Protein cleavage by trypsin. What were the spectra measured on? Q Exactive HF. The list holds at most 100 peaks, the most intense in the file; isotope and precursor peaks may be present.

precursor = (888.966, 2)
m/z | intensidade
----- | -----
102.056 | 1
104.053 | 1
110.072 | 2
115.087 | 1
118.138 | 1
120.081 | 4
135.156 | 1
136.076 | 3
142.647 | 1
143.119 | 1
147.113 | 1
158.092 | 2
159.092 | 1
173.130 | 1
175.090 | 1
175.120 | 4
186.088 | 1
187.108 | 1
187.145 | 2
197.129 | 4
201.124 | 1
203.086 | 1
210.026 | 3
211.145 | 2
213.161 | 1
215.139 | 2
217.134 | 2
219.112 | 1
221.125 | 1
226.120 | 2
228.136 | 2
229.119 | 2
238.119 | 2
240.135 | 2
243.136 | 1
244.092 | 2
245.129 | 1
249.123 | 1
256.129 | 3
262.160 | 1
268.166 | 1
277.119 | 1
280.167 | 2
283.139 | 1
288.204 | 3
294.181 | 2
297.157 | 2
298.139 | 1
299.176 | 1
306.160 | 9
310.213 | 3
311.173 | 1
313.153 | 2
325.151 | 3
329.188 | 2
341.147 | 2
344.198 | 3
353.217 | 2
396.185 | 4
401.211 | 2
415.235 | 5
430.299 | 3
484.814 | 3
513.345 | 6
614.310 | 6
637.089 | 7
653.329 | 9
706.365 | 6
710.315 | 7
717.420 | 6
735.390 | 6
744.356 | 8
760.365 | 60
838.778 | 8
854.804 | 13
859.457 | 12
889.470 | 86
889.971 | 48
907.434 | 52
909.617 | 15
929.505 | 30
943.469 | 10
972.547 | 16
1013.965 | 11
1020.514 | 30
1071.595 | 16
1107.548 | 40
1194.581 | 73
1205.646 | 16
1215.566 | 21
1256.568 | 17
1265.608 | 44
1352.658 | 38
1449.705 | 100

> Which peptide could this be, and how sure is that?
LTLPSASSLFPLEDMR
Probability: 0.99

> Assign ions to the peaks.
Imm-E at 102.056 | Imm-M at 104.053 | Imm-F at 120.081 | y1-NH3 at 158.092 | SL-CO internal at 173.130 | y1 at 175.120 | a2 at 187.145 | b2-H2O at 197.129 | SL internal at 201.124 | LP internal at 211.145 | b2 at 215.139 | FP-CO internal at 217.134 | PSA-H2O internal at 238.119 | LE internal at 243.136 | FP internal at 245.129 | PSA internal at 256.129 | y2 at 306.160 | b3-H2O at 310.213 | y6 at 760.365 | y7 at 907.434 | y8 at 1020.514 | y9 at 1107.548 | y10 at 1194.581 | y11 at 1265.608 | y12 at 1352.658 | y13 at 1449.705

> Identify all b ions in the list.
b2.

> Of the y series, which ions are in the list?
y1, y2, y6, y7, y8, y9, y10, y11, y12 and y13.

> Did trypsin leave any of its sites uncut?
No missed cleavages.

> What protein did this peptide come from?
Sec16 Sec23-binding domain protein (BN1205_013130, B6KQW9, Toxoplasma gondii), residues 1348 to 1363.